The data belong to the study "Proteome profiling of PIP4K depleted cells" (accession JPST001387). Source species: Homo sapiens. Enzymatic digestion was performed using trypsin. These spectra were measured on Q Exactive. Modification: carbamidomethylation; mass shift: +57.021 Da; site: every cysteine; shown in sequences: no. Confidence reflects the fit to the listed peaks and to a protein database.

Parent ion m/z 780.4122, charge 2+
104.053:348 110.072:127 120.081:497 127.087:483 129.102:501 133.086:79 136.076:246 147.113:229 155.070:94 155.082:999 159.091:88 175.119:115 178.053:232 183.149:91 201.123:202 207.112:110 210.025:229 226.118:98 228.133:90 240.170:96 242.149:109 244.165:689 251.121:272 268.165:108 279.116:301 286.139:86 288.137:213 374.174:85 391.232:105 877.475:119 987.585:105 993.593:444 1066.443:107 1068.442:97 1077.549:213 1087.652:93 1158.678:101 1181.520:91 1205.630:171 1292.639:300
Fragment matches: 104.053 is immonium M; 120.081 is immonium F; 127.087 is a2+; 129.102 is y1-H2O+; 147.113 is y1+; 155.082 is b2+; 201.123 is internal-LS; 240.170 is a3+; 244.165 is y2+; 268.165 is b3+; 374.174 is internal-LME; 391.232 is y3+; 877.475 is y7+; 1077.549 is y9+; 1205.630 is y10+; 1292.639 is y11+
Rank 1: GPLSQEALMELFPK 99%
Chemical formula: C71H114N16O21S
Precursor error: +2.1 ppm
Bond coverage: 8 of 13
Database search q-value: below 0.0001
Neutral mass: 1558.810 Da